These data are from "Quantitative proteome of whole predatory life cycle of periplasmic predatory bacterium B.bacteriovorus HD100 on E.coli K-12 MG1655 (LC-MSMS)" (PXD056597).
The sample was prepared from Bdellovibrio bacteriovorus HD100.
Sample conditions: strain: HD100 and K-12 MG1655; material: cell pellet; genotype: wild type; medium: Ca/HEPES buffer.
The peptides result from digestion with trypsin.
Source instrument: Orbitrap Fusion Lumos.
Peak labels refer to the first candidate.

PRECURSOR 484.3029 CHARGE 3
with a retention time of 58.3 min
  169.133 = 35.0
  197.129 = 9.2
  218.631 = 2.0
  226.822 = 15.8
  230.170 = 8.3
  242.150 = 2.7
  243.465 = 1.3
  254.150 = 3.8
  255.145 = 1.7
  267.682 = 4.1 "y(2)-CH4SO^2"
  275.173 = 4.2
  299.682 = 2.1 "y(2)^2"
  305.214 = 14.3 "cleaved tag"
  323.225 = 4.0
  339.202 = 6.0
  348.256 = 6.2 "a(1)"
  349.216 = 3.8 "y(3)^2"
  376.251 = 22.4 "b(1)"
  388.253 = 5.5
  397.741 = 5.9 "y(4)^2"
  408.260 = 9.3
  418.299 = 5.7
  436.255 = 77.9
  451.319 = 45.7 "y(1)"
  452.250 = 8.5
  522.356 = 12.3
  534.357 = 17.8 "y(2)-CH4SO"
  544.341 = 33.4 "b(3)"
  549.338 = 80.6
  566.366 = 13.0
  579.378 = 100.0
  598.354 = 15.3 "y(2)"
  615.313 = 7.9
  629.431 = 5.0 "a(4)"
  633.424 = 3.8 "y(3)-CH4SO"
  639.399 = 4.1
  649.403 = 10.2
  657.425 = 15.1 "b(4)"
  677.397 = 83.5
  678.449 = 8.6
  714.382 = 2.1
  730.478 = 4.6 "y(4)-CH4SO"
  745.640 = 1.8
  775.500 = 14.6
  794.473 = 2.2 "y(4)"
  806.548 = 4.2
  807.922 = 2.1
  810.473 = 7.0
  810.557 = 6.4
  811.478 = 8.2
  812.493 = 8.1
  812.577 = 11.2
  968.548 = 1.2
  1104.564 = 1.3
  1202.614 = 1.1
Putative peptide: [+304.2071]-APAIPVM[+15.9949]K[+304.2071] [confident]
Modified residues: a TMTpro tag on the N-terminus, oxidation on M7 and a TMTpro tag on K8
Chemical formula: C54[13C]14H117N11[15N]4O16S
Monoisotopic mass: 1449.8875 Da
Precursor mass error: -0.4 ppm
Intensity explained: 25%
Backbone bonds with an ion: 6 of 7
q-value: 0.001
Source protein: Oxidase-related protein (cbaB, Q6MI75)
Residues: 128-135
Species: Bdellovibrio bacteriovorus
Precursor neutral mass: 1449.887 Da